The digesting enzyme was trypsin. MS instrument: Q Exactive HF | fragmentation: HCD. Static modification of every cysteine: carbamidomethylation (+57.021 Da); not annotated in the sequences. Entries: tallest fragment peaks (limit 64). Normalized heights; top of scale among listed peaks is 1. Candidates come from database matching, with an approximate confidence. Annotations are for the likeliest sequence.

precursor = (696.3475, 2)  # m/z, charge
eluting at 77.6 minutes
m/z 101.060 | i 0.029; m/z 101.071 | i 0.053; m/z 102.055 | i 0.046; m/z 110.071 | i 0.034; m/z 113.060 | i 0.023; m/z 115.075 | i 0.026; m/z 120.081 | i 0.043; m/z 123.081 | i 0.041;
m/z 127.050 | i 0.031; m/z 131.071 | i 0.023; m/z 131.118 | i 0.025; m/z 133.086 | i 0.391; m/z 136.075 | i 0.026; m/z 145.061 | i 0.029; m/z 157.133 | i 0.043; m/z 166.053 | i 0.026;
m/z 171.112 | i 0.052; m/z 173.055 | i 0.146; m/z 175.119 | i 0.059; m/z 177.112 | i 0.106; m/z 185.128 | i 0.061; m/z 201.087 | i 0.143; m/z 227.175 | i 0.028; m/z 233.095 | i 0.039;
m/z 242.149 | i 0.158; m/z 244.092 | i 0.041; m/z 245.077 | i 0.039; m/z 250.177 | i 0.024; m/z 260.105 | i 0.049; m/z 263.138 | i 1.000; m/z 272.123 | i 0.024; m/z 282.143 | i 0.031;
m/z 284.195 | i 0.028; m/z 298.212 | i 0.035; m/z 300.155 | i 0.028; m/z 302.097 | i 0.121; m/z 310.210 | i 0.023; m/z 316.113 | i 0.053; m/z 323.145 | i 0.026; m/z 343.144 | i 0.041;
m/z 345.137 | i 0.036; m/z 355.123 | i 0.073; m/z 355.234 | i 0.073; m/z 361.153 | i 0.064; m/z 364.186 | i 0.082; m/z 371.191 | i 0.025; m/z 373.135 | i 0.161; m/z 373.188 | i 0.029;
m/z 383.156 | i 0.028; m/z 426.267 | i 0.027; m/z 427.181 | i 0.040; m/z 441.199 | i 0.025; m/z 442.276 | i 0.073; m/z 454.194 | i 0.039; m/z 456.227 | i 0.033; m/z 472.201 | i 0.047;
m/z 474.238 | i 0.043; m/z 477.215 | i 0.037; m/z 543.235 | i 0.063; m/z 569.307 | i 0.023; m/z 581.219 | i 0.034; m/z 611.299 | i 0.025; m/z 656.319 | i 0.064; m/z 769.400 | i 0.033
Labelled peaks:
- 263.14: y2
- 364.19: y3
- 173.06: b2
- 302.10: b3
- 373.14: b4
- 472.20: b5
- 543.24: b6
- 656.32: b7
- 769.40: b8
- 477.22: y4-H2O
- 355.12: b4-H2O
- 454.19: b5-H2O
- 145.06: a2
- 345.14: a4
- 157.13: internal AL-CO
- 171.11: internal AV
- 185.13: internal AL
- 201.09: internal EA
- 227.18: internal LL
- 233.10: internal MT
- 242.15: internal LQ
- 245.08: internal DE
- 260.11: internal QM
- 282.14: internal EAV-H2O
- 284.20: internal VAL
- 298.21: internal ALL
- 300.16: internal EAV
- 316.11: internal DEA
- 343.14: internal QMT-H2O
- 355.23: internal LLQ
- 361.15: internal QMT
- 371.19: internal EAVA
- 373.19: internal LQM
- 426.27: internal ALLQ
- 474.24: internal LQMT
- 101.07: immonium Q
- 102.06: immonium E
- 120.08: immonium F
Shortlist:
- GDEAVALLQMTPF, confident, 99%
Elemental formula: C62H98N14O20S
Share of listed intensity explained: 72%
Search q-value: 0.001